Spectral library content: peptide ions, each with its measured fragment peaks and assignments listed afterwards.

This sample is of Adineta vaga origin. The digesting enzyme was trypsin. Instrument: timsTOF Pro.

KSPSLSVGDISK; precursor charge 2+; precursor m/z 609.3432
216.135 14 b2
234.145 22 y2
298.177 14 internal PSL
347.230 35 y3
356.215 15
359.159 12 internal SVGD
367.198 21
385.209 23 internal SPSL
444.247 10 y4-H2O
454.230 14
462.257 13 y4
472.240 22
484.276 11 internal PSLSV
486.293 15
513.304 16 b5
519.278 89 y5
535.288 19
553.301 12
582.325 11 b6-H2O
600.336 90 b6
613.343 46
618.346 66 y6
638.317 11
656.326 59
687.369 14 y7-H2O
699.406 18 b7
705.379 200 y7
724.339 11
741.423 18
743.358 19
751.399 10
769.411 26
818.462 106 y8
838.433 13
853.443 15 b9-H2O
856.441 22
871.452 112 b9
887.486 23 y9-H2O
905.496 160 y9
956.542 11 a10
966.525 12 b10-H2O
975.547 22
984.538 85 b10
1002.545 12 y10
1002.549 743
1053.556 18 b11-H2O
1071.570 83 b11
1089.580 245 y11
1182.635 21
1199.662 159
1217.617 12
1217.676 999 parent
1218.138 11
1219.628 23
1826.105 37
3005.635 397
3042.841 33
3045.343 23
3047.698 122
4259.583 36
4871.954 19
4873.494 11
4879.722 31
5000.000 59
Estimated confidence: 99%

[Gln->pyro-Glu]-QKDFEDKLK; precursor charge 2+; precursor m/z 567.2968
240.134 17 b2
260.197 29 y2
263.100 10
337.152 12 b3-H2O
355.160 97 b3
373.171 14 internal EDK
388.294 51 y3
392.151 18
466.196 14
474.236 62 a4
494.246 25 b8++
502.231 66 b4
503.319 69 y4
504.257 14
507.176 22 internal DFED
520.244 15 internal KDFE
549.292 16
558.283 26 parent-H2O++
585.268 19
603.277 38 a5
613.260 17 b5-H2O
614.351 19 y5-H2O
615.329 11 y5-NH3
631.270 40 b5
632.362 128 y5
633.284 21
633.319 40
635.266 15
677.382 16
728.280 21 b6-H2O
730.340 12
746.297 82 b6
746.397 18
748.348 50
761.412 13 y6-H2O
773.434 20
779.429 110 y6
820.422 21
847.405 14
856.376 22 b7-H2O
859.487 16
874.399 84 b7
876.445 40 y7-H2O
877.495 51
894.458 177 y7
959.479 11 a8
969.466 32 b8-H2O
987.479 96 b8
1004.497 18
1006.482 12
1034.487 11
1037.526 11
1097.561 21
1115.476 21
1115.575 173
1132.625 306
1133.585 999 parent
1674.422 26
1783.734 10
2834.117 31
3961.172 12
3965.190 147
4527.133 11
5000.000 34
Estimated confidence: 99%

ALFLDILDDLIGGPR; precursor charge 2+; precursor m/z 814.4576
235.105 35
261.149 36
286.140 34
287.176 47
300.158 40
332.197 214 b3
369.193 34 y4-NH3
374.149 41
376.186 197 internal FLD
381.701 32
386.218 108 y4
413.244 45
429.210 41
431.239 39
458.236 33
461.275 107
489.274 130 internal LFLD
499.298 106 y5
507.257 35
514.306 37
534.806 33 y10++
542.298 117 b5-H2O
542.330 50
558.364 39
560.308 562 b5
570.315 44
602.357 97
609.272 33
612.385 149 y6
625.288 45
628.371 70
636.379 34
645.399 139 a6
653.284 41
673.399 203 b6
690.322 41
693.871 49
705.365 50
713.897 33
717.387 34
727.413 397 y7
738.363 38
786.478 34 b7
791.390 46
830.448 41
842.437 871 y8
843.418 40
876.334 42
944.501 128
955.473 99
955.522 999 y9
1057.846 53
1068.603 361 y10
1071.610 50
1104.553 33
1183.637 583 y11
1202.893 35
1296.712 283 y12
1443.791 177 y13
1612.730 56
1628.853 96
2438.206 50
4074.618 56
5000.000 51
Estimated confidence: 99%